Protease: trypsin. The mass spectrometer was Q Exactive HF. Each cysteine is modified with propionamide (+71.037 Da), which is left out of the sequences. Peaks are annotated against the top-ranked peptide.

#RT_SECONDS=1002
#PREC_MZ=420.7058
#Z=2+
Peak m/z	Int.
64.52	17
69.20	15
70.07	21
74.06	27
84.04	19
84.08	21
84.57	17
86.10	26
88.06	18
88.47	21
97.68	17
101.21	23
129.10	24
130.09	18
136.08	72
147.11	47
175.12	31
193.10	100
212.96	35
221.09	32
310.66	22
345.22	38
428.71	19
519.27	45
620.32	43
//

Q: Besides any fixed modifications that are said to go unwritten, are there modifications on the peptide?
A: No, none.

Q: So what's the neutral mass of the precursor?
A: From (m/z − 1.00728) × 2 we get 839.397 Da.

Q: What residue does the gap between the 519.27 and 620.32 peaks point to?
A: The spacing of 101.05 matches threonine (T), whose residue mass is 101.05.

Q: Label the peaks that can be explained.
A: 175.12 y1, 345.22 y3, 519.27 y4, 620.32 y5, 310.66 y5 2+, 221.09 b2, 193.10 a2, 74.06 imm. T, 136.08 imm. Y

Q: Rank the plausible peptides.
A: GYTCVAR
Certainty: fairly confident

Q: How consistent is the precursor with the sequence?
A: Calculated m/z 420.7053 implies an error of +1.3 ppm.

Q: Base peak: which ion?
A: Peak m/z 193.10 -> a2: the first 2 residues (GY), charge 1+, minus CO.